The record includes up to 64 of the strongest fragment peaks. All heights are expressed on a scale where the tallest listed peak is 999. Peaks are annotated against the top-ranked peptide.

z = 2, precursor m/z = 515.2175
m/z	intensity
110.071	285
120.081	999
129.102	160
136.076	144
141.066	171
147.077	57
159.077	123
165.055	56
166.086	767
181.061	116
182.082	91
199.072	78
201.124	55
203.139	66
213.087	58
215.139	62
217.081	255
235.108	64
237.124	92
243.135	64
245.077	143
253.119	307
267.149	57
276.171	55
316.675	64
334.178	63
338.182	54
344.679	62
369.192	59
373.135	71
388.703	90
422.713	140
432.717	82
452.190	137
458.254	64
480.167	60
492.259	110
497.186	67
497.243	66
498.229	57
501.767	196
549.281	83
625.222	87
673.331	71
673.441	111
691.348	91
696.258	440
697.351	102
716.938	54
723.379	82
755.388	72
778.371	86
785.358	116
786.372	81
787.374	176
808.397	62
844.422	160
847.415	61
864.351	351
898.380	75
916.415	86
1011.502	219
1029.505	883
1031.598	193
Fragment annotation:
166.086 y1 +F
237.124 y2 +A
334.178 y3 +P
785.358 y7
245.077 b2 +DE
625.222 b5 +NEH
696.258 b6 +A
864.351 b8 +PA
217.081 a2
373.135 int ENE
452.190 int NEHA
110.071 H immonium
120.081 F immonium
Likeliest peptide: DENEHAPAF (confidence 99%)
Modified residues: none
Monoisotopic mass: 1028.4199 Da
Intensity explained: 40%
Backbone bonds with an ion: 5 of 8
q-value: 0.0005
Species: Homo sapiens
Order taken from the database: D1-E2, N3-H5

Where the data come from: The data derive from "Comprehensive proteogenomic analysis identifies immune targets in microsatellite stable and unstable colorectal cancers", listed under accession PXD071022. The sample derives from Homo sapiens. The sample: material: primary tumor tissue (large intestine); clinical group: colorectal adenocarcinoma; extract: HLA class I peptides (W6/32 immunoprecipitation). Proteolytic digestion was not part of the sample preparation. The mass spectrometer used for acquisition was Orbitrap Ascend.